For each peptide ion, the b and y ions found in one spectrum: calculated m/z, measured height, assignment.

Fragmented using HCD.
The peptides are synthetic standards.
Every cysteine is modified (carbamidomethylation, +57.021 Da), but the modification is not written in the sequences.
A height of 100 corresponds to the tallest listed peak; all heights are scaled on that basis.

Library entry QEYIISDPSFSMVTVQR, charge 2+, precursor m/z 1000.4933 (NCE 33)
175.12 ... 5 y1
258.11 ... 36 b2
303.18 ... 5 y2
402.25 ... 3 y3
421.17 ... 53 b3
503.29 ... 10 y4
534.26 ... 18 b4
576.30 ... 2 y10^2+
602.36 ... 4 y5
633.81 ... 1 y11^2+
647.34 ... 3 b5
733.40 ... 3 y6
820.43 ... 7 y7
849.40 ... 1 b7
946.45 ... 1 b8
967.50 ... 3 y8
1033.48 ... 1 b9
1054.54 ... 3 y9
1151.59 ... 100 y10
1266.61 ... 14 y11
1353.65 ... 37 y12
1466.73 ... 22 y13
1579.81 ... 6 y14
1742.88 ... 3 y15

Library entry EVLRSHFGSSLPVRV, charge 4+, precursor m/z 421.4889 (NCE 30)
118.09 ... 3 y1
229.12 ... 3 b2
235.66 ... 41 y4^2+
274.19 ... 11 y2
361.70 ... 9 b6^2+
373.26 ... 23 y3
435.24 ... 8 b7^2+
463.75 ... 21 b8^2+
470.31 ... 100 y4
507.26 ... 14 b9^2+
550.78 ... 9 b10^2+
705.38 ... 2 b13^2+
722.39 ... 17 b6

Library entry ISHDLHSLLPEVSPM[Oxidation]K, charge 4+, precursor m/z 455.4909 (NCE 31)
147.11 ... 22 y1
196.10 ... 9 y3^2+
201.12 ... 11 b2
239.62 ... 13 y4^2+
289.15 ... 3 y5^2+
294.15 ... 17 y2
338.18 ... 15 b3
352.18 ... 10 b6^2+
391.20 ... 82 y3
395.70 ... 46 b7^2+
402.20 ... 6 y7^2+
452.24 ... 94 b8^2+
478.23 ... 64 y4
508.78 ... 100 b9^2+
557.31 ... 10 b10^2+
566.29 ... 6 b5
569.29 ... 2 y15^3+
621.83 ... 20 b11^2+
703.35 ... 7 b6
706.34 ... 4 y6
790.38 ... 10 b7
803.40 ... 2 y7
903.47 ... 18 b8
1016.55 ... 25 b9
1242.65 ... 2 b11

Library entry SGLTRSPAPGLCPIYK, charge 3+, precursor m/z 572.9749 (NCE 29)
145.06 ... 3 b2
147.11 ... 4 y1
258.14 ... 3 b3
258.15 ... 3 b5^2+
301.67 ... 1 b6^2+
310.18 ... 5 y2
350.19 ... 5 b7^2+
359.19 ... 1 b4
385.71 ... 8 b8^2+
434.24 ... 3 b9^2+
462.75 ... 2 b10^2+
474.25 ... 100 y8^2+
515.29 ... 3 b5
519.29 ... 2 b11^2+
520.31 ... 11 y4
602.33 ... 8 b6
679.87 ... 3 y12^2+
680.34 ... 14 y5
699.38 ... 1 b7
730.39 ... 20 y13^2+
770.42 ... 76 b8
786.93 ... 8 y14^2+
793.43 ... 8 y6
815.44 ... 5 y15^2+
850.45 ... 25 y7
924.49 ... 5 b10
947.50 ... 43 y8
1018.54 ... 1 y9
1037.57 ... 2 b11

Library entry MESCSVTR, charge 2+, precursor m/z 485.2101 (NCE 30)
175.12 ... 37 y1
261.09 ... 26 b2
462.27 ... 20 y4
622.30 ... 19 y5
709.33 ... 100 y6
838.37 ... 41 y7

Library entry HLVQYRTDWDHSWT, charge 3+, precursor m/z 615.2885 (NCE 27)
120.07 ... 9 y1
251.15 ... 100 b2
306.14 ... 47 y2
350.22 ... 11 b3
393.18 ... 7 y3
399.22 ... 4 b6^2+
478.28 ... 6 b4
507.26 ... 31 b8^2+
530.24 ... 11 y4
600.30 ... 6 b9^2+
602.26 ... 2 y9^2+
641.34 ... 1 b5
657.81 ... 95 b10^2+
683.79 ... 2 y10^2+
726.34 ... 64 b11^2+
769.86 ... 97 b12^2+
797.36 ... 55 y12^2+
831.34 ... 5 y6
853.90 ... 30 y13^2+
1013.52 ... 4 b8
1314.62 ... 17 b10

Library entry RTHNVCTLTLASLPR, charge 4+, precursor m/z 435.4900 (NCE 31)
136.59 ... 1 y2^2+
175.12 ... 14 y1
193.13 ... 1 y3^2+
198.11 ... 1 b3^2+
236.65 ... 1 y4^2+
258.16 ... 1 b2
272.17 ... 46 y5^2+
272.17 ... 46 y2
304.67 ... 27 b5^2+
361.85 ... 4 b9^3+
384.68 ... 30 b6^2+
385.26 ... 18 y3
395.21 ... 9 b3
435.21 ... 40 b7^2+
472.29 ... 100 y4
491.75 ... 13 b8^2+
509.26 ... 10 b4
528.28 ... 1 y14^3+
542.27 ... 14 b9^2+
543.32 ... 83 y5
598.81 ... 1 b10^2+
608.33 ... 29 b5
634.33 ... 1 b11^2+
656.41 ... 19 y6
757.46 ... 6 y7
768.36 ... 12 b6
869.40 ... 12 b7
982.49 ... 5 b8
1083.54 ... 3 b9

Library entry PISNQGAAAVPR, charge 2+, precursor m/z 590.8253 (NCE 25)
175.12 ... 2 y1
211.14 ... 48 b2
272.17 ... 53 y2
298.18 ... 16 b3
371.24 ... 17 y3
385.22 ... 1 y8^2+
412.22 ... 12 b4
442.28 ... 11 y4
485.76 ... 6 y10^2+
513.31 ... 20 y5
540.28 ... 21 b5
542.30 ... 6 y11^2+
584.35 ... 12 y6
597.30 ... 2 b6
641.37 ... 59 y7
668.34 ... 4 b7
739.37 ... 3 b8
769.43 ... 16 y8
810.41 ... 7 b9
883.47 ... 16 y9
909.48 ... 15 b10
970.51 ... 100 y10
1006.53 ... 1 b11
1083.59 ... 6 y11

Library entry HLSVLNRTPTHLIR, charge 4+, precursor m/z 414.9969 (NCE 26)
175.12 ... 5 y1
251.15 ... 10 b2
269.68 ... 8 y4^2+
288.20 ... 8 y2
338.18 ... 1 b3
368.73 ... 1 y6^2+
401.29 ... 19 y3
407.58 ... 1 y10^3+
410.74 ... 9 b7^2+
419.57 ... 4 b11^3+
437.25 ... 5 b4
457.26 ... 3 b12^3+
461.27 ... 4 b8^2+
469.61 ... 9 y12^3+
507.31 ... 6 y13^3+
509.79 ... 100 b9^2+
538.35 ... 5 y4
554.32 ... 7 y9^2+
560.32 ... 13 b10^2+
610.86 ... 13 y10^2+
628.85 ... 2 b11^2+
660.40 ... 4 y11^2+
703.91 ... 7 y12^2+
736.45 ... 1 y6

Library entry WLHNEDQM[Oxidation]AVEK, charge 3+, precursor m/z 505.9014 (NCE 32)
147.11 ... 100 y1
276.16 ... 35 y2
297.15 ... 3 y5^2+
361.18 ... 3 y6^2+
375.22 ... 25 y3
398.17 ... 13 b6^2+
437.23 ... 11 b3
446.26 ... 53 y4
462.20 ... 6 b7^2+
535.72 ... 6 b8^2+
540.24 ... 6 y9^2+
571.24 ... 2 b9^2+
593.30 ... 29 y5
608.77 ... 10 y10^2+
665.31 ... 9 y11^2+
680.32 ... 6 b5
721.35 ... 6 y6
795.34 ... 17 b6
923.40 ... 9 b7
965.42 ... 2 y8
1079.47 ... 7 y9

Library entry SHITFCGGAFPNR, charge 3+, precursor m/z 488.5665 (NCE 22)
175.12 ... 4 y1
193.61 ... 9 y3^2+
225.10 ... 4 b2
267.15 ... 19 y4^2+
289.16 ... 2 y2
293.65 ... 1 b5^2+
302.66 ... 3 y5^2+
331.17 ... 2 y6^2+
338.18 ... 4 b3
359.69 ... 4 y7^2+
373.67 ... 4 b6^2+
386.21 ... 100 y3
402.18 ... 5 b7^2+
430.69 ... 15 b8^2+
439.23 ... 6 b4
439.70 ... 8 y8^2+
466.21 ... 11 b9^2+
513.23 ... 1 y9^2+
533.28 ... 51 y4
539.74 ... 1 b10^2+
586.30 ... 11 b5
604.32 ... 19 y5
620.30 ... 38 y11^2+
661.34 ... 15 y6
718.36 ... 40 y7
746.33 ... 7 b6
803.35 ... 5 b7
860.37 ... 24 b8
878.39 ... 1 y8
931.41 ... 36 b9
1078.48 ... 2 b10

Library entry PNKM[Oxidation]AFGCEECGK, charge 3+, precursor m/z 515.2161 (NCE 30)
147.11 ... 38 y1
204.13 ... 20 y2
212.10 ... 54 b2
279.64 ... 8 b5^2+
340.20 ... 10 b3
353.17 ... 24 b6^2+
364.16 ... 23 y3
381.68 ... 12 b7^2+
391.64 ... 21 y6^2+
487.23 ... 13 b4
493.21 ... 33 y4
558.27 ... 15 b5
622.25 ... 52 y5
666.77 ... 19 y11^2+
705.34 ... 12 b6
723.79 ... 61 y12^2+
782.28 ... 40 y6
839.30 ... 100 y7
986.37 ... 11 y8
1057.41 ... 14 y9

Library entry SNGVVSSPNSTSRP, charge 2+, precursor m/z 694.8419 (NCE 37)
116.07 ... 20 y1
202.08 ... 38 b2
259.10 ... 87 b3
358.17 ... 17 b4
758.38 ... 53 y7
845.41 ... 36 y8
932.44 ... 87 y9
1031.51 ... 100 y10
1187.60 ... 21 y12

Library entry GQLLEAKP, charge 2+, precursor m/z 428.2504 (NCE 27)
116.07 ... 37 y1
186.09 ... 100 b2
244.17 ... 17 y2
279.17 ... 3 y5^2+
299.17 ... 27 b3
315.20 ... 13 y3
335.71 ... 2 y6^2+
399.74 ... 1 y7^2+
412.26 ... 3 b4
444.25 ... 22 y4
541.30 ... 2 b5
557.33 ... 39 y5
612.34 ... 3 b6
670.41 ... 40 y6